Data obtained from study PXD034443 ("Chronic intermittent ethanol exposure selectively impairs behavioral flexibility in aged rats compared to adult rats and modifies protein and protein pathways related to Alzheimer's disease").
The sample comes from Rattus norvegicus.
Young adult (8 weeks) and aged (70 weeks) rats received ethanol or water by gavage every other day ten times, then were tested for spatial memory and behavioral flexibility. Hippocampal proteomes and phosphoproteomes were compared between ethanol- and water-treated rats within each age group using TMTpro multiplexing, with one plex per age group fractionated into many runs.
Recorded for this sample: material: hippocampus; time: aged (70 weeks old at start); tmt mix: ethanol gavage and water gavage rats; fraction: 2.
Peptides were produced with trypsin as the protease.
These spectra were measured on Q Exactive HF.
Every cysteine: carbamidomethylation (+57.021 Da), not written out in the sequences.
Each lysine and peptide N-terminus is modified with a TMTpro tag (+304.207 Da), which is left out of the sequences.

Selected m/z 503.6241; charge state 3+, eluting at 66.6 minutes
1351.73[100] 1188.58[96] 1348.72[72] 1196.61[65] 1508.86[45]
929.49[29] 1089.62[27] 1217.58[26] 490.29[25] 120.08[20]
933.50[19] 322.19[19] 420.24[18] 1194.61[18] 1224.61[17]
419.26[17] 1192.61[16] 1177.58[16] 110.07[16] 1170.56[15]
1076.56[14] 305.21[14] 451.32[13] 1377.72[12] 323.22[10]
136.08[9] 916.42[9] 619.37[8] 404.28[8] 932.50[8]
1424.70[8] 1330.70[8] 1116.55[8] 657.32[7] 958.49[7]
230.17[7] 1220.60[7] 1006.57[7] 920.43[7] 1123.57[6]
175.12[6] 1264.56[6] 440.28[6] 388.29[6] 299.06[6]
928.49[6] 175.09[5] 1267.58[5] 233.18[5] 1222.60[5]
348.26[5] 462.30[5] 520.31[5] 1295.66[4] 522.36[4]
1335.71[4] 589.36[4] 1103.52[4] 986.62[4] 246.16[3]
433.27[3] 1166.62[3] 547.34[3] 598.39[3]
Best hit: unknown